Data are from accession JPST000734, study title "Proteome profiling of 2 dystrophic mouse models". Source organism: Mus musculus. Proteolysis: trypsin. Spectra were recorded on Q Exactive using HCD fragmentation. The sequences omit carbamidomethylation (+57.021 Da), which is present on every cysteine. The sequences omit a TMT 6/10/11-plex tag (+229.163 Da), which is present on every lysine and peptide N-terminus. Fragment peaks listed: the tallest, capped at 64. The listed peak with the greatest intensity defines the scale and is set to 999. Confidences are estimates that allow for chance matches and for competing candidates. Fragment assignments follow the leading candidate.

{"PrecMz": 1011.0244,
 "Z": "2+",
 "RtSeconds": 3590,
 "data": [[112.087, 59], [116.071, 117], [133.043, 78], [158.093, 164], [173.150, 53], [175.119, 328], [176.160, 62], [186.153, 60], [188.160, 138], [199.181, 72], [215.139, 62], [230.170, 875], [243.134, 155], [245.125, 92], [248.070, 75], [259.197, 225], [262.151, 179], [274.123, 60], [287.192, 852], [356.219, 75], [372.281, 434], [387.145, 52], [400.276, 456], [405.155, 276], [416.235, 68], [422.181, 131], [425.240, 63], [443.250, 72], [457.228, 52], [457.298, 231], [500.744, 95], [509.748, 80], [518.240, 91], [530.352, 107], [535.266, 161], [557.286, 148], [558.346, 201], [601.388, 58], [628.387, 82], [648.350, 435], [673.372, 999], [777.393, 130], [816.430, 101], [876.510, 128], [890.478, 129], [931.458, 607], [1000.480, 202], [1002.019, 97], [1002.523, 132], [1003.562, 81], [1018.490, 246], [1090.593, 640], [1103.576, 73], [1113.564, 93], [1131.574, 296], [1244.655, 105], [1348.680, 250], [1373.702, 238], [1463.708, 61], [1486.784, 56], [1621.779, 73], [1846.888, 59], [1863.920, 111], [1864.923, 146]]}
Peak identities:
m/z 673.372: b5
m/z 230.170: cleaved tag
m/z 287.192: b1
m/z 1090.593: y9
m/z 931.458: b7
m/z 400.276: b2
m/z 648.350: y5
m/z 372.281: a2
m/z 175.119: y1
m/z 1131.574: b9
m/z 405.155: y3-NH3
m/z 1348.680: y11
m/z 1018.490: b8
m/z 1373.702: b11
m/z 457.298: b3
m/z 259.197: a1
m/z 1000.480: b8-H2O
m/z 558.346: b4
m/z 262.151: y2
m/z 158.093: y1-NH3
m/z 535.266: y4
m/z 243.134: int. IE
m/z 1002.523: precursor-H2O++ 13C
m/z 422.181: y3
m/z 777.393: y6
m/z 890.478: y7
m/z 530.352: a4
m/z 1244.655: b10
m/z 816.430: b6
m/z 1002.019: precursor-H2O++
m/z 1113.564: b9-H2O
m/z 245.125: y2-NH3
m/z 518.240: y4-NH3
m/z 1003.562: y8
m/z 133.043: imm C(cam)
m/z 248.070: int. CS
m/z 356.219: int. LIE
m/z 1103.576: a9
m/z 1621.779: y14
m/z 443.250: int. SLIE
m/z 215.139: int. IE-CO
m/z 1463.708: y12
m/z 274.123: int. IC
m/z 112.087: imm R-NH3
m/z 1486.784: b12
Candidates:
1. GLGTDE[Methyl]DSLIEIICSR	strong
PTMs: methylation on E6; Calculated mass: 2020.0350 Da; Explained intensity: 86%; Bonds covered: 15 of 15; Protein match: Annexin A2 (Anxa2, P07356); Position in protein: 120-135; Species: Mus musculus; Measured neutral mass: 2020.034 Da; Order not fixed by the main ion series: none